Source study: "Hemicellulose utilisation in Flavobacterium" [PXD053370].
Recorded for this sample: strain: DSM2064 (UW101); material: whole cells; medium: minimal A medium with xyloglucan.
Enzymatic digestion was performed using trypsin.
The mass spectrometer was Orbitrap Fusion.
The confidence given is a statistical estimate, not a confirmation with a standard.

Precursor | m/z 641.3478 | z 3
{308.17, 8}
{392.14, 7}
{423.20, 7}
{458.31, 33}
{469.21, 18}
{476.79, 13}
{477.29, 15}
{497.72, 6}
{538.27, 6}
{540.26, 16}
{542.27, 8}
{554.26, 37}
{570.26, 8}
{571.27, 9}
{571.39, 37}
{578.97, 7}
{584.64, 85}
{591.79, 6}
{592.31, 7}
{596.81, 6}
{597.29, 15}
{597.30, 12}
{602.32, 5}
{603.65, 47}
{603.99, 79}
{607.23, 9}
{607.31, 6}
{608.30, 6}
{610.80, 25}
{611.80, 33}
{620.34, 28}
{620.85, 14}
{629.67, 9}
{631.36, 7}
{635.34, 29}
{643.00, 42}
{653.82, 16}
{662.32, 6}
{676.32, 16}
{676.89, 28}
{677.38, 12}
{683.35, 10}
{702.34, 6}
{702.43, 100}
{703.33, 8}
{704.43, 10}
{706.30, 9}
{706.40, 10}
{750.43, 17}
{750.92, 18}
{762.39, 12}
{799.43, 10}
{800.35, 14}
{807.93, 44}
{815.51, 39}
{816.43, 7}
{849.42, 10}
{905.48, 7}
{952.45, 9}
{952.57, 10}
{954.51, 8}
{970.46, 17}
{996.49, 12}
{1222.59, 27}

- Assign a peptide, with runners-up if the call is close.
  LGHDFIGTEHLMLGILR (0.99)

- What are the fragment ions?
  * 308.17 = b3+
* 423.20 = b4+
* 458.31 = y4+
* 476.79 = y8++
* 477.29 = y8++ isotope
* 542.27 = a5+
* 554.26 = b10++
* 570.26 = b5+
* 571.39 = y5+
* 584.64 = y15+++
* 603.65 = y16+++
* 603.99 = y16+++ isotope
* 610.80 = b11++
* 620.34 = y11++
* 635.34 = precursor-H2O+++
* 676.32 = b12++
* 676.89 = y12++
* 683.35 = b6+
* 702.43 = y6+
* 750.43 = y13++
* 750.92 = y13++ isotope
* 807.93 = y14++
* 815.51 = y7+
* 952.45 = b9-H2O+
* 952.57 = y8+
* 970.46 = b9+